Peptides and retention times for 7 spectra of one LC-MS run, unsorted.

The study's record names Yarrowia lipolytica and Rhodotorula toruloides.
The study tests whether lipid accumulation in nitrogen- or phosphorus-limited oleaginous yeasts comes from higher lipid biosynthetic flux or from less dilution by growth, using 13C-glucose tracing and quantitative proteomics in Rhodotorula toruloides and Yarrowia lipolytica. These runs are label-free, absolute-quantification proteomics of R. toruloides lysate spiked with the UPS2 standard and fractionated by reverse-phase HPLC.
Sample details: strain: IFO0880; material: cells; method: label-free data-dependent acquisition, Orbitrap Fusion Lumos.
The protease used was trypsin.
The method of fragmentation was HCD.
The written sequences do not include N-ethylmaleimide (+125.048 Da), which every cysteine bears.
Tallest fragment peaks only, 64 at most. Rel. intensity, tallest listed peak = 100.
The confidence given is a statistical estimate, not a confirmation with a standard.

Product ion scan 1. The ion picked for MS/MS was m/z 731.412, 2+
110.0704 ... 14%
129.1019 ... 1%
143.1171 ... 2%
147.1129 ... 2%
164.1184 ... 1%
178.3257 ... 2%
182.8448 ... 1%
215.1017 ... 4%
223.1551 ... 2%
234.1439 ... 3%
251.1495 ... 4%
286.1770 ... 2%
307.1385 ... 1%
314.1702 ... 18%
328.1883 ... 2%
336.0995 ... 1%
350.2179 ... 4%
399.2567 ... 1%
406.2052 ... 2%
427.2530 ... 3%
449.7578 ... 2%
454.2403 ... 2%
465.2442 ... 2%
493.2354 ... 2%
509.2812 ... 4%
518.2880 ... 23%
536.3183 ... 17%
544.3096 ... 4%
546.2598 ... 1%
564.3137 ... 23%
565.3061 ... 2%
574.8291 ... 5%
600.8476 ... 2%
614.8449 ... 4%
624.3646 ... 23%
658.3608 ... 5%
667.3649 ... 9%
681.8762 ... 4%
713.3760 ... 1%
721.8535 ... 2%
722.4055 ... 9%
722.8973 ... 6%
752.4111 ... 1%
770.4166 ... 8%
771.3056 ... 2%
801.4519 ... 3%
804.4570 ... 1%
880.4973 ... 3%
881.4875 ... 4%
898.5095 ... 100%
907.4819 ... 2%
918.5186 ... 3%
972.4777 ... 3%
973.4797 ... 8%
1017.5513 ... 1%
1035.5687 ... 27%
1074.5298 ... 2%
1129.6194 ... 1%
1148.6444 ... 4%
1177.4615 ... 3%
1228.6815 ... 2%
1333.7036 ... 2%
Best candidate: VDVLHPTRPNVSK
How sure: very strong, 99%
Peak labels: imm H = 110.0704, y1-H2O = 129.1019, y1 = 147.1129, b2 = 215.1017, internal-LH-CO = 223.1551, y2 = 234.1439, internal-LH = 251.1495, a3 = 286.1770, b3 = 314.1702, internal-DVL = 328.1883, internal-VLH = 350.2179, a4 = 399.2567, b4 = 427.2530, y8(2+) = 449.7578, internal-DVLH = 465.2442, y9-H2O(2+) = 509.2812, y9(2+) = 518.2880, a5 = 536.3183, y5 = 544.3096, b5 = 564.3137, b10(2+) = 565.3061, y10(2+) = 574.8291, b11(2+) = 614.8449, y11(2+) = 624.3646, b12(2+) = 658.3608, y12(2+) = 681.8762, prec-H2O(2+) = 722.4055, prec-NH3(2+) = 722.8973, y7 = 801.4519, y8-H2O = 880.4973, y8-NH3 = 881.4875, y8 = 898.5095, b8 = 918.5186, y9-H2O = 1017.5513, y9 = 1035.5687, b10 = 1129.6194, y10 = 1148.6444, b11 = 1228.6815
Recorded at 48.0 min

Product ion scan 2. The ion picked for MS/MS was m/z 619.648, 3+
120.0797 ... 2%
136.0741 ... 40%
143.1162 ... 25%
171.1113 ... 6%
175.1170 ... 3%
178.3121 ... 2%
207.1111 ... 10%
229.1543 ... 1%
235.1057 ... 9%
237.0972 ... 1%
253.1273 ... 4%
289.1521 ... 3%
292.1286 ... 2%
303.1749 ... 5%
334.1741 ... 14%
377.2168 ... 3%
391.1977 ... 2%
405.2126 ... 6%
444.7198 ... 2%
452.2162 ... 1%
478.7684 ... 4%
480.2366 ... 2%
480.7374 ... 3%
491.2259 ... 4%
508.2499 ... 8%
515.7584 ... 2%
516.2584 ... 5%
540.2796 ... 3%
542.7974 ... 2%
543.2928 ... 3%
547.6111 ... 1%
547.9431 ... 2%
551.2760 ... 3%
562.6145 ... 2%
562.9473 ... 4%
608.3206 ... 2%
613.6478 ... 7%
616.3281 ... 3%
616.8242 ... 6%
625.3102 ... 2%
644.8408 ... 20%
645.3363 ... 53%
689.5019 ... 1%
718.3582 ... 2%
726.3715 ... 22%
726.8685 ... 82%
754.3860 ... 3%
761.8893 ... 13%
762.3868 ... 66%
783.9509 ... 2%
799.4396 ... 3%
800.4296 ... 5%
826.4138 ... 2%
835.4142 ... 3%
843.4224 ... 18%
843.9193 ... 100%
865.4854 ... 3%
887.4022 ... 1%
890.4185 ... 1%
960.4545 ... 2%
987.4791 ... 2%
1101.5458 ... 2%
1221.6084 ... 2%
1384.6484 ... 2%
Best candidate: GIYAYGFERPSAIQ[Deamidated]QR
How sure: strong, 85%
Alternatives: GIYAYGFERPSAIQQ[Deamidated]R (very weak, 5%)
The peaks do not settle the modification site.
Peak labels for the first candidate: imm F = 120.0797, imm Y = 136.0741, a2 = 143.1162, b2 = 171.1113, y1 = 175.1170, internal-AYG = 292.1286, y2 = 303.1749, b3 = 334.1741, a4 = 377.2168, b4 = 405.2126, y8(2+) = 478.7684, y9(2+) = 543.2928, y14(3+) = 562.9473, y10-NH3(2+) = 608.3206, prec-H2O(3+) = 613.6478, y10(2+) = 616.8242, b6 = 625.3102, y11(2+) = 645.3363, y12-NH3(2+) = 718.3582, y12(2+) = 726.8685, y13(2+) = 762.3868, y7 = 800.4296, y14-NH3(2+) = 835.4142, y14(2+) = 843.9193
Recorded at 53.0 min

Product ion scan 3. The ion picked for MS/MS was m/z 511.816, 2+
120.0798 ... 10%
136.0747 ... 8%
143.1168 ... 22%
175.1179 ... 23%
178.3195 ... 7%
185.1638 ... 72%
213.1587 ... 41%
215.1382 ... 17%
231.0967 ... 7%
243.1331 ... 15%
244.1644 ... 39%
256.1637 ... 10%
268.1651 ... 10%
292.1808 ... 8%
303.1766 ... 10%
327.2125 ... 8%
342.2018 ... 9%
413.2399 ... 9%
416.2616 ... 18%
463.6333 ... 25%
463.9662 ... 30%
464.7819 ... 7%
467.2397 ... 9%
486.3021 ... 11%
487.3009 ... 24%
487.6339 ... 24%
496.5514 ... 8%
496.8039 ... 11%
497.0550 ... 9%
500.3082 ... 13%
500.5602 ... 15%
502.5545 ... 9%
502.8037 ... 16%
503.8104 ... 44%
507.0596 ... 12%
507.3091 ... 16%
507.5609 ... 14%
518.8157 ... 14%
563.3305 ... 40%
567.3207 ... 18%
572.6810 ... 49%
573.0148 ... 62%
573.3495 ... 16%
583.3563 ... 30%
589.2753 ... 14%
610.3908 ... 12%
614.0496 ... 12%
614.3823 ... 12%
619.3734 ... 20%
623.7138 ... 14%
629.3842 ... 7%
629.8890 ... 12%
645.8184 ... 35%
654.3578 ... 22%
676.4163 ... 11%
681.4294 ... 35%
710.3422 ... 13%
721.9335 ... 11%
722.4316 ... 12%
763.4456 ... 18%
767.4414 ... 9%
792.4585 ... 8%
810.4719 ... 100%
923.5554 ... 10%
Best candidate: VLEAVPGIPK
How sure: very strong, 99%
Peak labels: a2 = 185.1638, b2 = 213.1587, y2 = 244.1644, y5(2+) = 256.1637, internal-AVP = 268.1651, b3 = 342.2018, b4 = 413.2399, prec-H2O(2+) = 502.8037, y6 = 610.3908, y7 = 681.4294, y8-H2O = 792.4585, y8 = 810.4719, y9 = 923.5554
Recorded at 57.3 min

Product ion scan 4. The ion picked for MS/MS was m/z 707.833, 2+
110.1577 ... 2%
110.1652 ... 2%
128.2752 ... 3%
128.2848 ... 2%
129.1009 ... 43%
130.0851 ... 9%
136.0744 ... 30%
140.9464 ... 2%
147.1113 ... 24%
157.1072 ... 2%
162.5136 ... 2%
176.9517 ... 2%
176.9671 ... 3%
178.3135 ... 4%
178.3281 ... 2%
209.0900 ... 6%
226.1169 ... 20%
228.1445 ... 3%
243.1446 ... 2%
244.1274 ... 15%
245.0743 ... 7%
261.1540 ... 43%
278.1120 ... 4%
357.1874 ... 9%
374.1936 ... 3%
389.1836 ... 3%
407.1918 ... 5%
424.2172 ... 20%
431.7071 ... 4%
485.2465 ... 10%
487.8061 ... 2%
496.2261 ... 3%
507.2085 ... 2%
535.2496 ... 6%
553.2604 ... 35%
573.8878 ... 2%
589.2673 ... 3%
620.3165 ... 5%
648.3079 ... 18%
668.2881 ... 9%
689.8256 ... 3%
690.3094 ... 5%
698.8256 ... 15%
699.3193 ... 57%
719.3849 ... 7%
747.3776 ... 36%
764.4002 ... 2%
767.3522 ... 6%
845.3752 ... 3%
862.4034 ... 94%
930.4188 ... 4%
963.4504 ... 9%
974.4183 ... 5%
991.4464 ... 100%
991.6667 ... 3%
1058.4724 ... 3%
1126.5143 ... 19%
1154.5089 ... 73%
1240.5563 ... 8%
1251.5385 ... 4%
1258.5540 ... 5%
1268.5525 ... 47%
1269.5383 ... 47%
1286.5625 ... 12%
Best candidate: RAEQYVN[Deamidated]EYNK
How sure: very strong, 99%
Peak labels: y1-H2O = 129.1009, y1-NH3 = 130.0851, imm Y = 136.0744, y1 = 147.1113, b2 = 228.1445, y2-H2O = 243.1446, y2-NH3 = 244.1274, internal-N[Deamidated]E = 245.0743, y2 = 261.1540, internal-YN = 278.1120, b3 = 357.1874, b6(2+) = 374.1936, y3-NH3 = 407.1918, y3 = 424.2172, b7(2+) = 431.7071, b4 = 485.2465, b8(2+) = 496.2261, internal-YVN[Deamidated]E = 507.2085, y4-H2O = 535.2496, y4 = 553.2604, a5 = 620.3165, b5 = 648.3079, y5 = 668.2881, prec-H2O(2+) = 698.8256, prec-NH3(2+) = 699.3193, a6 = 719.3849, b6 = 747.3776, y6 = 767.3522, b7-NH3 = 845.3752, b7 = 862.4034, y7 = 930.4188, a8 = 963.4504, b8-NH3 = 974.4183, b8 = 991.4464, y8 = 1058.4724, a9 = 1126.5143, b9 = 1154.5089, y10-H2O = 1240.5563, y10 = 1258.5540, b10 = 1268.5525
Recorded at 22.5 min

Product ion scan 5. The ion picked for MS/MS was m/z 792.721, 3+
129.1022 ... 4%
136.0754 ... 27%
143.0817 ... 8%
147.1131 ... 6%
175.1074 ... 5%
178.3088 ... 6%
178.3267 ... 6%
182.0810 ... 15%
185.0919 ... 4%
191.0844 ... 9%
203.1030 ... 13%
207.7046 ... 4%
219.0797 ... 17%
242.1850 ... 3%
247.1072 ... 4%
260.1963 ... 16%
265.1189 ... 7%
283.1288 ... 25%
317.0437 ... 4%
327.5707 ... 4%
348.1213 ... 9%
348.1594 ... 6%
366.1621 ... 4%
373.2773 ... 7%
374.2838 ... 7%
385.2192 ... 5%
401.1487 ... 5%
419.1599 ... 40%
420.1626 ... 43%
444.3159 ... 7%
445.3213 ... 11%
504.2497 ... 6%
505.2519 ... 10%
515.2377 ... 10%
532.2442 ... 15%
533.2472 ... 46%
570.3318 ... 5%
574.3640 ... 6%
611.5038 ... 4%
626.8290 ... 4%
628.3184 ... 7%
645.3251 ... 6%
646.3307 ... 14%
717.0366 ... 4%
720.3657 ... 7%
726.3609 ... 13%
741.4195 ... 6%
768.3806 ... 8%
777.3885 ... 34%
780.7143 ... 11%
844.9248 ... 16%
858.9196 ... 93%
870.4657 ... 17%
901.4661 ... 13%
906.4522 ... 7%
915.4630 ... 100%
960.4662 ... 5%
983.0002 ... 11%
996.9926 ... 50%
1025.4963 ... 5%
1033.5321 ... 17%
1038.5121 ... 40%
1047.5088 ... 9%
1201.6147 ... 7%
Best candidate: RIDTLAAEYPAHTNYLYTTY
How sure: very strong, 99%
Peak labels: imm Y = 136.0754, internal-AA = 143.0817, internal-TT-CO = 175.1074, y1 = 182.0810, internal-TT-H2O = 185.0919, internal-TT = 203.1030, y2-H2O = 265.1189, y2 = 283.1288, y3-H2O = 366.1621, b3 = 385.2192, b13(2+) = 720.3657, b7 = 741.4195, b14-H2O(2+) = 768.3806, b14(2+) = 777.3885, b15(2+) = 858.9196, b8 = 870.4657, b16-H2O(2+) = 906.4522, b16(2+) = 915.4630, b17(2+) = 996.9926, b9 = 1033.5321, b18-H2O(2+) = 1038.5121, b18(2+) = 1047.5088, b11 = 1201.6147
Recorded at 64.7 min

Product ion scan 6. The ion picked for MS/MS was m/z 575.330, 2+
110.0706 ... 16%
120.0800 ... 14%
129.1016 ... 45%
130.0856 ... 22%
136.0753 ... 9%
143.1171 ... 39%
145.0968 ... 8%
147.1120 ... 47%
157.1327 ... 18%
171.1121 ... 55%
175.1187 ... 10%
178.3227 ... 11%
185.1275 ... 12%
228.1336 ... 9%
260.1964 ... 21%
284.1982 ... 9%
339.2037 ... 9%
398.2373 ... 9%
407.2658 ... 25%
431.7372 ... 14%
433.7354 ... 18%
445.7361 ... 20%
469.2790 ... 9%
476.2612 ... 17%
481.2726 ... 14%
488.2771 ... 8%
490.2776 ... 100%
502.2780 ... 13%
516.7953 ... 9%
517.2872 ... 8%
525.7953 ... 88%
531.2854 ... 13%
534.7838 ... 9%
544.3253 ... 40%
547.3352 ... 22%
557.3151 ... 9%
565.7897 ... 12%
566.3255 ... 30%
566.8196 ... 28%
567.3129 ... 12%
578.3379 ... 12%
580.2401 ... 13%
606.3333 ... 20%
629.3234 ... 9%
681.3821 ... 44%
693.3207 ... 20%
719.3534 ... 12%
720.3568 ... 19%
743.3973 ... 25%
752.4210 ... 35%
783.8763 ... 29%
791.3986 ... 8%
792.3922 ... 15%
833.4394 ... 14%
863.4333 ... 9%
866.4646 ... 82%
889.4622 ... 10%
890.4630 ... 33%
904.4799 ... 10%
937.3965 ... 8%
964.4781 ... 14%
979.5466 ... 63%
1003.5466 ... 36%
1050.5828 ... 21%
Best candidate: VALNAHHFLK
How sure: very strong, 99%
Peak labels: imm H = 110.0706, imm F = 120.0800, y1-H2O = 129.1016, y1-NH3 = 130.0856, a2 = 143.1171, y1 = 147.1120, internal-AL-CO = 157.1327, b2 = 171.1121, internal-AL = 185.1275, internal-LN = 228.1336, y2 = 260.1964, b3 = 284.1982, b4 = 398.2373, y3 = 407.2658, y7(2+) = 433.7354, b8(2+) = 445.7361, b5 = 469.2790, y8(2+) = 490.2776, b9(2+) = 502.2780, y9-NH3(2+) = 517.2872, y9(2+) = 525.7953, y4 = 544.3253, prec-H2O(2+) = 566.3255, prec-NH3(2+) = 566.8196, a6 = 578.3379, b6 = 606.3333, y5 = 681.3821, b7 = 743.3973, y6 = 752.4210, y7 = 866.4646, b8 = 890.4630, y8 = 979.5466, b9 = 1003.5466, y9 = 1050.5828
Recorded at 43.3 min

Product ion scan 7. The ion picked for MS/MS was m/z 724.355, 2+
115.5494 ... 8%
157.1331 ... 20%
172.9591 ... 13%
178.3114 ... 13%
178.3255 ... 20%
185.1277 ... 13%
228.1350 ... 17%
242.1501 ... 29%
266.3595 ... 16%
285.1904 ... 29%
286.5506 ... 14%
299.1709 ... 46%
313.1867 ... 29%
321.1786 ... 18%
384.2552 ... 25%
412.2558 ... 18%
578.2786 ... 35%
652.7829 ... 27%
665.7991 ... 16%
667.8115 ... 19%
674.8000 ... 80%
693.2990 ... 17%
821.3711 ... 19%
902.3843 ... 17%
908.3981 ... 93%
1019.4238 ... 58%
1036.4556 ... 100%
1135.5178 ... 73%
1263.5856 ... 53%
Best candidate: IAGAVQSQDAGESSK
How sure: very strong, 99%
Peak labels: a2 = 157.1331, b2 = 185.1277, internal-VQ = 228.1350, b3 = 242.1501, a4 = 285.1904, internal-AVQ = 299.1709, b4 = 313.1867, y3 = 321.1786, b5 = 412.2558, y6 = 578.2786, y14(2+) = 667.8115, y7 = 693.2990, y8 = 821.3711, y9 = 908.3981, y10-NH3 = 1019.4238, y10 = 1036.4556, y11 = 1135.5178, y13 = 1263.5856
Recorded at 18.8 min